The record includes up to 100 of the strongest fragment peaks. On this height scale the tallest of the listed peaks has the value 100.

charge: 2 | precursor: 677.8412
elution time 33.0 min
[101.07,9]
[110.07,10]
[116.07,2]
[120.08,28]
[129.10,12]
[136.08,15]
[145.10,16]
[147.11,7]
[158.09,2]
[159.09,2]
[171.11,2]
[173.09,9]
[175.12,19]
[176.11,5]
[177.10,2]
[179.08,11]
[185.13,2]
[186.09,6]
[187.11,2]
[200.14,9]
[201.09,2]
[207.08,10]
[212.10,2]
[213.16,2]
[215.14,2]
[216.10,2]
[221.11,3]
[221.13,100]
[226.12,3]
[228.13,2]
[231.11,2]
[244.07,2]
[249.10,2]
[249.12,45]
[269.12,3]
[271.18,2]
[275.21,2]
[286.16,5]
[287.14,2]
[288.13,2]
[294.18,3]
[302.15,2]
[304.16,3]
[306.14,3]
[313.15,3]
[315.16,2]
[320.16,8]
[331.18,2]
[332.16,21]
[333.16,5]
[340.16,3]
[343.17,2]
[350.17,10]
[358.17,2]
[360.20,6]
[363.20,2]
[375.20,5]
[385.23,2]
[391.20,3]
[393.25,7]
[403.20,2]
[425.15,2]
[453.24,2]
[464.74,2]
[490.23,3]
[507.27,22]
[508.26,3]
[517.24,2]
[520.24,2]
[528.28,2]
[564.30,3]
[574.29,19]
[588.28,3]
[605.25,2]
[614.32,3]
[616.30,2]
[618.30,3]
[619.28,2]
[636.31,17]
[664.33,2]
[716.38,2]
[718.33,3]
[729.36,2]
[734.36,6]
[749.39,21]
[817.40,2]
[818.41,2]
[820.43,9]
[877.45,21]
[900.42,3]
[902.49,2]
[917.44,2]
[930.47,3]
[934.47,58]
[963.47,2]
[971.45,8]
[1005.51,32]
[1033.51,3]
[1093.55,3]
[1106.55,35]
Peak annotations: a2 (221.13); y9 (934.47); b2 (249.12); y11 (1106.55); y10 (1005.51); imm F (120.08); y4 (507.27); b3-H2O (332.16); y6 (749.39); y8 (877.45); y1 (175.12); y5 (636.31); internal TA-CO (145.10); b3 (350.17); imm Q (101.07); y7 (820.43); internal TA (173.09); internal FTA (320.16); internal GQ (186.09); y3 (360.20); y6^2 (375.20); y5-H2O (618.30); b7-H2O (588.28); y5-NH3 (619.28); y1-NH3 (158.09); b2-H2O (231.11); b4-H2O (403.20); internal FTA-H2O (302.15); internal TAGG (287.14); internal AI (185.13); y9-NH3 (917.44); b6-H2O (517.24)
Assignment: TFTAGGAIEFGQR [0.99]
Modifications: none | Molecular formula: C60H91N17O19 | Calculated mass: 1353.6677 Da | Mass error: +0.1 ppm | Source protein: WW domain-binding protein 2 (WBP2, Q969T9) | Location: 113-125 | Species: Homo sapiens | Observed mass: 1353.668 Da

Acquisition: The sample under study is from Homo sapiens. Sample conditions: run type: fraction series; strain: MHCC97H; material: cells; health: hepatocellular carcinoma; method: Q Exactive, data-dependent LC-MS/MS. Precursors were fragmented using HCD.